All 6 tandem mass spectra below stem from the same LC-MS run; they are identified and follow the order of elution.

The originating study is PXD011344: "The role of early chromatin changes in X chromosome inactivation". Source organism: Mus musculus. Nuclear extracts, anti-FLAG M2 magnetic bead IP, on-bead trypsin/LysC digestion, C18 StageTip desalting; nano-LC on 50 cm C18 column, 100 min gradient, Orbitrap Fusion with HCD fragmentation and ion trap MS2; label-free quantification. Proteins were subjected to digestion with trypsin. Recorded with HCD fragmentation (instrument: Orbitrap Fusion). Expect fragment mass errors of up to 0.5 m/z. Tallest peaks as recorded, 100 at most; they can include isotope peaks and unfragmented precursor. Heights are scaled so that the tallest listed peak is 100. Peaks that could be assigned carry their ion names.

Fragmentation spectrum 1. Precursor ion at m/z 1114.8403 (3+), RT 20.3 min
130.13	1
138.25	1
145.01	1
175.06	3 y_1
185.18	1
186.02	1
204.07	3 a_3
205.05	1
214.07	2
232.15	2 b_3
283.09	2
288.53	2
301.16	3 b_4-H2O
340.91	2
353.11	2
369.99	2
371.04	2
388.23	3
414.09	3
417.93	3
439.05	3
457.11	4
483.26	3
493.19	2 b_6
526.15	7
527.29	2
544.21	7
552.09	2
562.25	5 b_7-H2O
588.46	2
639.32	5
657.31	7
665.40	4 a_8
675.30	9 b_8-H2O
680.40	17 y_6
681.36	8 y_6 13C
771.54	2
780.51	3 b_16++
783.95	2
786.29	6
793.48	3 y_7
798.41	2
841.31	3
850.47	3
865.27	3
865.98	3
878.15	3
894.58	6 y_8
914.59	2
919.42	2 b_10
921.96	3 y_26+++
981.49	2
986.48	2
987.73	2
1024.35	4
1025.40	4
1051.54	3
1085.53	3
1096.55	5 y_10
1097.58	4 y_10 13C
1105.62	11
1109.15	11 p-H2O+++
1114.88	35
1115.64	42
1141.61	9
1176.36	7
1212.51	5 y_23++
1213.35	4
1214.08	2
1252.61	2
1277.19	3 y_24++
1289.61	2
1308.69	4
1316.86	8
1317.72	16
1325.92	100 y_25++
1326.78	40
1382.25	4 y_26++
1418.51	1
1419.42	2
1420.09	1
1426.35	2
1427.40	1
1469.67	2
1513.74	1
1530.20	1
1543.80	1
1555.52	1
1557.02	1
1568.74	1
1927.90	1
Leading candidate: SGSSSSSIPESQSNHSNQSDSGVSDTLPTGHIR [0.99]
Elemental formula: C132H212N44O58
Share of listed intensity explained: 40%
Measured neutral mass: 3341.499 Da

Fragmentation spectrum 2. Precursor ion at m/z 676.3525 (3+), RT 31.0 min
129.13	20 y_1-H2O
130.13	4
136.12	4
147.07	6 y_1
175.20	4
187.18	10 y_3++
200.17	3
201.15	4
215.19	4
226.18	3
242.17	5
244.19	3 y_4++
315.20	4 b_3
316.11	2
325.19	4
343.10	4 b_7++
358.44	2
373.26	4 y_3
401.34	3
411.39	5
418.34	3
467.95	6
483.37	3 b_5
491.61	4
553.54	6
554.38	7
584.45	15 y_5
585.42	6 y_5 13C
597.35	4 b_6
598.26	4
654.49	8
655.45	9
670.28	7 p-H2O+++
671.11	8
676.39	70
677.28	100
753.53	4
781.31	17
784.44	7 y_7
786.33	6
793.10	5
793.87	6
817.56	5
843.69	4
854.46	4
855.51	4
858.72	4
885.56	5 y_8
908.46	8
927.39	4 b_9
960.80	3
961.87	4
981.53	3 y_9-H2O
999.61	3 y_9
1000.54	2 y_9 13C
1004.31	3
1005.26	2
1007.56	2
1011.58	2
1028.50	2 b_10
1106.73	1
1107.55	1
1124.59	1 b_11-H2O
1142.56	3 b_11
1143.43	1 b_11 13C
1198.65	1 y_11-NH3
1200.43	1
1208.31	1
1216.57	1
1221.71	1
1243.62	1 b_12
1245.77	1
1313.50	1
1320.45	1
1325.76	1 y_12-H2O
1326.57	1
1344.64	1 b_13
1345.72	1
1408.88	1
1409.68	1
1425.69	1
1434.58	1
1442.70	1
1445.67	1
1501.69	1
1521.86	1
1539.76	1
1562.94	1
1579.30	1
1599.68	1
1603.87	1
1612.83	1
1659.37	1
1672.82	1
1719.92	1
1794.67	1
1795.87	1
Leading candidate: KGEPANSQDTNTTVPNLLK [0.99]
Elemental formula: C85H143N25O32
Share of listed intensity explained: 25%
Measured neutral mass: 2026.036 Da

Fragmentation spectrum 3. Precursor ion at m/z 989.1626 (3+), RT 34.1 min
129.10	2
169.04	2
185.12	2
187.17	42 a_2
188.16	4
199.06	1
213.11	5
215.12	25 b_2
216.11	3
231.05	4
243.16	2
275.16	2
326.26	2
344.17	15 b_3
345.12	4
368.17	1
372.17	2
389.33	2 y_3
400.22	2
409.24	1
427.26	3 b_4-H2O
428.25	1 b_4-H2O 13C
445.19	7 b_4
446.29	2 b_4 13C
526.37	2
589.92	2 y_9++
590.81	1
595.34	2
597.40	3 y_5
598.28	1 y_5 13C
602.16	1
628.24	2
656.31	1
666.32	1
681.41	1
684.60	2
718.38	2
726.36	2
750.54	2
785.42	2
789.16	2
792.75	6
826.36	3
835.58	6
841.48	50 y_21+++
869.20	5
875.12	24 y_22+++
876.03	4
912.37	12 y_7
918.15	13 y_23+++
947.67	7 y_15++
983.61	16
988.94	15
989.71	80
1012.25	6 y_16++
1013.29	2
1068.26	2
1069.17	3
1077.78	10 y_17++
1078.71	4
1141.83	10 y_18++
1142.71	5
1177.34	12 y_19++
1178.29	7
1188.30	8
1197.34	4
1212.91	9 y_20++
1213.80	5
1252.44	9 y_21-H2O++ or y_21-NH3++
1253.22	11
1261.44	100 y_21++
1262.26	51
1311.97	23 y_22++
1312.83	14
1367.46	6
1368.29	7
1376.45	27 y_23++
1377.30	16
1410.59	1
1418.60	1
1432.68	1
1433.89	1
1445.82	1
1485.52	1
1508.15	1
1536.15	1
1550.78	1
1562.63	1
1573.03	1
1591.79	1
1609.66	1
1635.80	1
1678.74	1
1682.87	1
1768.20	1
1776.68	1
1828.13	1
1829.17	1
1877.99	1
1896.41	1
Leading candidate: TLETPAAQMEGFLNRKHEWEAHNKK [0.99]
Elemental formula: C130H201N39O39S
Share of listed intensity explained: 55%
Measured neutral mass: 2964.466 Da

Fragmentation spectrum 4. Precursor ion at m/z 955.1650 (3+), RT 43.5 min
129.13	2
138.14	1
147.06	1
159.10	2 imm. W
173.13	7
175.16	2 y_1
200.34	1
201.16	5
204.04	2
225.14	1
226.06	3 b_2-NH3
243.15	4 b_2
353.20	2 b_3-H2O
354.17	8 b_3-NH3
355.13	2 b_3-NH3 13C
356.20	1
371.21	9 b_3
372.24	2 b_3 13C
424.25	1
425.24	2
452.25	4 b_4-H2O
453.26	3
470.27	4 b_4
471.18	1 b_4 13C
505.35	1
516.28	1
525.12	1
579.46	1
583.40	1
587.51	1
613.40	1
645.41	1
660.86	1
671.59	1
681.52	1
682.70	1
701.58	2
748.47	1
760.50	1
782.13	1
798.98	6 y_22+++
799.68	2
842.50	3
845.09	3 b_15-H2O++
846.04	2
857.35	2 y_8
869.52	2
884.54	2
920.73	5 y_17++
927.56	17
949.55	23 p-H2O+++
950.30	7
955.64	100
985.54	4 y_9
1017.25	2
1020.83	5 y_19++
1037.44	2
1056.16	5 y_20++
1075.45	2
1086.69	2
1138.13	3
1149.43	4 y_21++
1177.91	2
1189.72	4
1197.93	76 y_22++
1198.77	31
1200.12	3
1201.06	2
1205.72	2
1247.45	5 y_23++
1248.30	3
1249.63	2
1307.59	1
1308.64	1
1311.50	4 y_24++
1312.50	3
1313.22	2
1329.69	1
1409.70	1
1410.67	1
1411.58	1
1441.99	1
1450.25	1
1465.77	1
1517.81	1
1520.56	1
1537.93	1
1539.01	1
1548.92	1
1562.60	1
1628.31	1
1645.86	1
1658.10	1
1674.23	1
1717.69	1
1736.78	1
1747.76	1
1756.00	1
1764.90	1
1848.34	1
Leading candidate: QNQVPWASISLRPTQGDKPQTSAPTR [0.90]
Elemental formula: C123H199N39O40
Share of listed intensity explained: 42%
Measured neutral mass: 2862.473 Da

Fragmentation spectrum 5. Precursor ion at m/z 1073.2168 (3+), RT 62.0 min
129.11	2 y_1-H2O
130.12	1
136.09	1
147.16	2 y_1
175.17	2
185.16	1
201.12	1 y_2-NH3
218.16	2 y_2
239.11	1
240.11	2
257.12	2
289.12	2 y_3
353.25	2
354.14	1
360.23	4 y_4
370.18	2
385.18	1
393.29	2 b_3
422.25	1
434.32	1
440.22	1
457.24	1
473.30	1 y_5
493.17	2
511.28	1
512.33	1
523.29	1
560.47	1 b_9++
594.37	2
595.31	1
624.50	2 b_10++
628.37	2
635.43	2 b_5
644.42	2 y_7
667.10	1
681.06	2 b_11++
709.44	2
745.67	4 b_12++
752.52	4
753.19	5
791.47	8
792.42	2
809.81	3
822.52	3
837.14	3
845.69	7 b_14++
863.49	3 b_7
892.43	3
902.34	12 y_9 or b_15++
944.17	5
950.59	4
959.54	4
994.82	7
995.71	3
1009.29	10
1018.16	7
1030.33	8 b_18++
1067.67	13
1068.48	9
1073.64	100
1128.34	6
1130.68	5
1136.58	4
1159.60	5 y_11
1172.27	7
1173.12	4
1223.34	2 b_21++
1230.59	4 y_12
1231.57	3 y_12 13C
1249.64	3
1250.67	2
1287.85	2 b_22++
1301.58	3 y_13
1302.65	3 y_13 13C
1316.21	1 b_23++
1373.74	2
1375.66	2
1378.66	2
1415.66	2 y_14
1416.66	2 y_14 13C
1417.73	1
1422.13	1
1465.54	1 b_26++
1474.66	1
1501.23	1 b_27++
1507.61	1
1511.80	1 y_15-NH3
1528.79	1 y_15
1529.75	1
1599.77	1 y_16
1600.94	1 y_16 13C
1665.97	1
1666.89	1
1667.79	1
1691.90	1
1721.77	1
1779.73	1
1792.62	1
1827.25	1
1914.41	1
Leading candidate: VHRLEVEKQQLEEALNAAQEEEGNLAAAK [0.99]
Elemental formula: C136H225N41O49
Share of listed intensity explained: 25%
Measured neutral mass: 3216.629 Da

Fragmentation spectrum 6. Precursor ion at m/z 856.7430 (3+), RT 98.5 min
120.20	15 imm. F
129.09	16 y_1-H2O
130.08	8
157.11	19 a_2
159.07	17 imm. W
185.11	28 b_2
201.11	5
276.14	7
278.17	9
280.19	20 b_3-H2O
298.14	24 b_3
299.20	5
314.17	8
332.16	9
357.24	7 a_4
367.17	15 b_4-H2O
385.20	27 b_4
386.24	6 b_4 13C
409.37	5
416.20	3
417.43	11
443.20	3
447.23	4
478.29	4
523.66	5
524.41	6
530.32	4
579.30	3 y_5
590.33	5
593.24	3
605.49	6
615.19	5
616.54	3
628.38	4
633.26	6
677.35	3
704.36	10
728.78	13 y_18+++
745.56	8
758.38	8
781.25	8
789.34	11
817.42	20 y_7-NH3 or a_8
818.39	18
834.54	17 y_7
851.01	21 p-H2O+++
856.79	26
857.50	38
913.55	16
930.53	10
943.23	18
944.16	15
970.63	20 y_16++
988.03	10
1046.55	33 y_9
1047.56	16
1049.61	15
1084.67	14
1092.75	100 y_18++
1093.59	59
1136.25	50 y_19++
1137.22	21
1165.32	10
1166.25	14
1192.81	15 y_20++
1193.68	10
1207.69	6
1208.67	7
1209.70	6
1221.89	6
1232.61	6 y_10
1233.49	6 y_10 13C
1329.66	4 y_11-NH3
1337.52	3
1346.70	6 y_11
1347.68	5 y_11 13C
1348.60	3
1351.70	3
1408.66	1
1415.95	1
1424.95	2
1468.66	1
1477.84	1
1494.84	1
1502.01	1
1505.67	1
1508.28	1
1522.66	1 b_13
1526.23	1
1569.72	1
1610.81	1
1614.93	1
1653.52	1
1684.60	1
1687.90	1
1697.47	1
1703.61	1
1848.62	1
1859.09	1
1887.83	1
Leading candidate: SPLSPFDTETFNWPDVRELCSK [0.90]
Elemental formula: C115H170N28O37S
Share of listed intensity explained: 49%
Measured neutral mass: 2567.207 Da